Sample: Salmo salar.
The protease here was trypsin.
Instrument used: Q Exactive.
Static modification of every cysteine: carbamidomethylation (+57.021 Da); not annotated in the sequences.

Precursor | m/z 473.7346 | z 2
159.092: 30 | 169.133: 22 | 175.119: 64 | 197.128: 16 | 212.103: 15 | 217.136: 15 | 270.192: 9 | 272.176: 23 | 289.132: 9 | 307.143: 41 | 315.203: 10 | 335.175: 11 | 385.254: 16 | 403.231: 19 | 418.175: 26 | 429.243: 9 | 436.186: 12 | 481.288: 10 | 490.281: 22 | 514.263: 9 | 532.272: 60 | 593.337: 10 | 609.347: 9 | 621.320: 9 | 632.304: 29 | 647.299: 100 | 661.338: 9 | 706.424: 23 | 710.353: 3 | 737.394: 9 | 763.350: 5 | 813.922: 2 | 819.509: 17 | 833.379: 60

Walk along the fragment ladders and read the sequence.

The precursor at m/z 473.7346 with charge 2+ has a neutral mass of 945.455 Da.

y ions, from the C-terminus, starting at water plus a proton (19.018):
y1 175.119: +156.101 = R
y3 403.231: +228.112 = tentatively D + L/I, or E + V, or M + P, order unknown
y4 532.272: +129.041 = E
y5 647.299: +115.027 = D
y6 833.379: +186.080 = W
Subtract the last y ion from the whole peptide (MH+): 113.08 = L/I

Sequence with mass gaps: LWDE[228.112 Da]R. Any L could be I.

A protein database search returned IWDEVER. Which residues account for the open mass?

Gap 228.112 -> VE (228.111)
Whole peptide: calculated 945.456 Da, measured 945.455.

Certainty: very strong, 98%
Annotation:
159.092	immonium W
175.119	y1
272.176	a2
403.231	y3
514.263	y4-H2O
532.272	y4
647.299	y5
833.379	y6